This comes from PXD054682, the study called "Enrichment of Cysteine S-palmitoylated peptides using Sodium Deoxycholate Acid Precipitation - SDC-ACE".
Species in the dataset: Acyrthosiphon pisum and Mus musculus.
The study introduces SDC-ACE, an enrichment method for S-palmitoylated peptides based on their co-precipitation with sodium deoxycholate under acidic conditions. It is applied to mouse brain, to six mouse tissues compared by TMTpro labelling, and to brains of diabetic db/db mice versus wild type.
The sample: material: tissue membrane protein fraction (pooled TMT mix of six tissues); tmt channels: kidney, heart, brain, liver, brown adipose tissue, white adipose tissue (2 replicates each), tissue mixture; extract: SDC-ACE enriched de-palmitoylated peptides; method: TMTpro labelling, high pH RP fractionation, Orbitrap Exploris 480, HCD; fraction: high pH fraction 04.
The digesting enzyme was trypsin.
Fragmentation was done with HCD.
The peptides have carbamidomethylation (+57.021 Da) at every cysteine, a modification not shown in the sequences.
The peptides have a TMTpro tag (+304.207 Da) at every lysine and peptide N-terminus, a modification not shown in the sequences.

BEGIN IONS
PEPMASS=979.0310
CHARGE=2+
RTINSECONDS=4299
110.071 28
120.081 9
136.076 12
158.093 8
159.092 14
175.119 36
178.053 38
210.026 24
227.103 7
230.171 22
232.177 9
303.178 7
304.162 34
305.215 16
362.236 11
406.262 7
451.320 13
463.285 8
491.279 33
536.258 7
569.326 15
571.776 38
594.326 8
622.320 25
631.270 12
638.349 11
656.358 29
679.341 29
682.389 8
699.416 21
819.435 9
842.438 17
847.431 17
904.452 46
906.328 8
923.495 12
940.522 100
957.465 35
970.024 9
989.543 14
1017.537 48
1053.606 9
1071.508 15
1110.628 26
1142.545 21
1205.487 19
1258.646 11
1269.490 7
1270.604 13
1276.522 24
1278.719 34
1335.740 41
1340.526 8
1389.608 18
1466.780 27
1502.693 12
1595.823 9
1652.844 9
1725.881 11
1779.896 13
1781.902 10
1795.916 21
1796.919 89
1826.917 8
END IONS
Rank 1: GEMGPAGIP(ox)GAP(ox)GLIGAR
Match probability: 70%
Other contenders: something else, 30%
Fragment matches: 175.12 = y1+; 303.18 = y3+; 699.42 = y7+; 940.52 = y10+; 1053.61 = y11+; 1110.63 = y12+; 1278.72 = y14+; 1335.74 = y15+; 1466.78 = y16+; 1595.82 = y17+; 362.24 = b1+; 491.28 = b2+; 622.32 = b3+; 679.34 = b4+; 847.43 = b6+; 904.45 = b7+; 1017.54 = b8+; 1258.65 = b11+; 158.09 = y1-NH3+; 682.39 = y7-NH3+; 923.50 = y10-NH3+; 463.29 = a2+; 594.33 = a3+; 819.44 = a6+; 989.54 = a8+; 970.02 = p-H2O++; 305.22 = whole tag